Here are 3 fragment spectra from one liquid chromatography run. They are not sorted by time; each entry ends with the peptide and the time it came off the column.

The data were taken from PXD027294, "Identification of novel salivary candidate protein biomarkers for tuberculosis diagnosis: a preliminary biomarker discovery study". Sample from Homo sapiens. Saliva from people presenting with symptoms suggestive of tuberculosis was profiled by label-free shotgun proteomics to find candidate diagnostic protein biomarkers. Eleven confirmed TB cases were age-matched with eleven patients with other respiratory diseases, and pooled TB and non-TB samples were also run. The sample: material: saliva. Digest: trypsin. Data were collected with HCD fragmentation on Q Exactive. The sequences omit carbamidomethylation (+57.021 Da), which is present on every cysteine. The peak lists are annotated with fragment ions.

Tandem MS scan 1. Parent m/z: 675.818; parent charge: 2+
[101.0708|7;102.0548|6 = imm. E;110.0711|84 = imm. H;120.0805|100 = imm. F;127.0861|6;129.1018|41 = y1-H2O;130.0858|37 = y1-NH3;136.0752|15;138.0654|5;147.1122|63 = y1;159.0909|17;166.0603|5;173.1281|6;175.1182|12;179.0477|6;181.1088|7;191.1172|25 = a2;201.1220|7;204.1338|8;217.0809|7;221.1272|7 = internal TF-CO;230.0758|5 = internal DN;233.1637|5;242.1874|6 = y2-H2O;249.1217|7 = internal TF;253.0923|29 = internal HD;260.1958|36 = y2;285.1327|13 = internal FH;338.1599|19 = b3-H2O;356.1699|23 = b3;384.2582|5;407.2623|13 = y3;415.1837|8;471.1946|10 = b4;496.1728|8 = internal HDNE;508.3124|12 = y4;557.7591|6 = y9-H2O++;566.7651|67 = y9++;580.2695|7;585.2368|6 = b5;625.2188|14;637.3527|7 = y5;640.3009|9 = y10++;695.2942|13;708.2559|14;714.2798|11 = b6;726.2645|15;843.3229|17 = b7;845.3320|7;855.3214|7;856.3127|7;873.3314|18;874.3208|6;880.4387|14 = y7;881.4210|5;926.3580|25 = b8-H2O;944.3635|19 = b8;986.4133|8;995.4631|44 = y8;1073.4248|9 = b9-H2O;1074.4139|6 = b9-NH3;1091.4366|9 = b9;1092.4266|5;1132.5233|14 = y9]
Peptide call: AFHDNEETFLK 0.99
Eluted at 33.6 min

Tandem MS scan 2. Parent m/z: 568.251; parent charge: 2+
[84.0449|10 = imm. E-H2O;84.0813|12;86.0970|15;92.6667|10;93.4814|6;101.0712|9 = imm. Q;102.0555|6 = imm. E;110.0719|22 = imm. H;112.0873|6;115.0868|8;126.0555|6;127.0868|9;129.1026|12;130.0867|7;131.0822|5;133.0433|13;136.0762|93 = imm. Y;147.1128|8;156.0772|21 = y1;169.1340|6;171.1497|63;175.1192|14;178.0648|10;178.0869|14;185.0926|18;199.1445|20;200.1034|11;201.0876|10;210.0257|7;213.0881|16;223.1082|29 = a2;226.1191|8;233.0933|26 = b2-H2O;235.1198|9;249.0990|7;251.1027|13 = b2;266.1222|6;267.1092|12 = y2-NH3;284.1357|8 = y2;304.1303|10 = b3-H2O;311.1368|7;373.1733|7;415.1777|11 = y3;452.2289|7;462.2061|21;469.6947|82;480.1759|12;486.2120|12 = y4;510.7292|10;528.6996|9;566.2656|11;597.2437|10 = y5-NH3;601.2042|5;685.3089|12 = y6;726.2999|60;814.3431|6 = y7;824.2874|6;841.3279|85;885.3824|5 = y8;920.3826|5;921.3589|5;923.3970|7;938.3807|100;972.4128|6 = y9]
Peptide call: YSAEAQAMQH 0.90
Eluted at 21.2 min

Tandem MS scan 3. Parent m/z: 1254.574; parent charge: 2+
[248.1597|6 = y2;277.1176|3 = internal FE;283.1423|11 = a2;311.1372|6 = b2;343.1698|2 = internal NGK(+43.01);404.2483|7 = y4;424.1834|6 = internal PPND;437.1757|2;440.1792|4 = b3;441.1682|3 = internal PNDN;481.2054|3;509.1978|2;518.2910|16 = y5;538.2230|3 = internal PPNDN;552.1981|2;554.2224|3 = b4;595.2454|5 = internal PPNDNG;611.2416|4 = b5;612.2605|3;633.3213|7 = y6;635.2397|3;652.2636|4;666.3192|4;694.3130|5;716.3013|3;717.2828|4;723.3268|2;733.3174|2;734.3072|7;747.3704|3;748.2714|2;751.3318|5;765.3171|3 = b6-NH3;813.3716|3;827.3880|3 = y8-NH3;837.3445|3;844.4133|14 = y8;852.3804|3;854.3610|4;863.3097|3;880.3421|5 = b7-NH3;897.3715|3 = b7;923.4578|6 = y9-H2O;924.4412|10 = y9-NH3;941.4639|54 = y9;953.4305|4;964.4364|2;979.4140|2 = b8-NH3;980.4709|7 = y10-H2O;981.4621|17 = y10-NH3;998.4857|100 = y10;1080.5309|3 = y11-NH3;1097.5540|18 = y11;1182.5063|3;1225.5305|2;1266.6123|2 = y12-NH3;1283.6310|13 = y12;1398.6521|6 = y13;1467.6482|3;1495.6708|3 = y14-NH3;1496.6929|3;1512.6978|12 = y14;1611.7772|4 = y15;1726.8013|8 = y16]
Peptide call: YFENGK(+43.01)DVNDWVGPPNDNGVTK 0.90
Eluted at 57.5 min